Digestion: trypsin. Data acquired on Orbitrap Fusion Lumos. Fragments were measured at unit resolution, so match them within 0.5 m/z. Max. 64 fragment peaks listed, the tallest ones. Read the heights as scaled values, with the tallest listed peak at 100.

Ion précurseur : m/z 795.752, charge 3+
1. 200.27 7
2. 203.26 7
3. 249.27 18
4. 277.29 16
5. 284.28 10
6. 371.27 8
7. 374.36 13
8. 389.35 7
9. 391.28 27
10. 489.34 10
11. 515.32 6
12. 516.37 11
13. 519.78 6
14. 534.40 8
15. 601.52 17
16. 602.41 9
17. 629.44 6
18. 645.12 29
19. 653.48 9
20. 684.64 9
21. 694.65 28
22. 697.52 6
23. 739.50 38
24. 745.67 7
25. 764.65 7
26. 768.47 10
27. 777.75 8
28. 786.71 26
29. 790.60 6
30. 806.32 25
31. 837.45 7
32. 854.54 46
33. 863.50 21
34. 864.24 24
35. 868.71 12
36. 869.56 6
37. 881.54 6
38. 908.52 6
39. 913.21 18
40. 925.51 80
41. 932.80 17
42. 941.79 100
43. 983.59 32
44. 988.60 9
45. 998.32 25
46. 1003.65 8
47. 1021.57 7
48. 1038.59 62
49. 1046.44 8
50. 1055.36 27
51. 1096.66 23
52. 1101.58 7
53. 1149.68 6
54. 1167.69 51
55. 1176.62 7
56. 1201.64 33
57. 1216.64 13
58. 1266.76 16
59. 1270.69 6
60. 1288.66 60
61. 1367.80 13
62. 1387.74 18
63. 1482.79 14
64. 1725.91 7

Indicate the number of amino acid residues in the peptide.
22 residues long.

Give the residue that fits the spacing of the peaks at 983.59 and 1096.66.
Taking the difference yields 113.07, in agreement with leucine or isoleucine (L/I), residue mass 113.08.

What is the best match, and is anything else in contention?
1. LYNIGVDGADTVAINTDKQHLK: 99%

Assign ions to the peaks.
653.48 [y5], 768.47 [y6], 983.59 [y8], 1096.66 [y9], 1167.69 [y10], 1266.76 [y11], 1367.80 [y12], 684.64 [y12(2+)], 1482.79 [y13], 777.75 [y14(2+)], 806.32 [y15(2+)], 1725.91 [y16], 863.50 [y16(2+)], 913.21 [y17(2+)], 941.79 [y18(2+)], 998.32 [y19(2+)], 1055.36 [y20(2+)], 277.29 [b2], 391.28 [b3], 1149.68 [y10-H2O], 854.54 [y16-H2O(2+)], 1101.58 [b11-H2O], 249.27 [a2]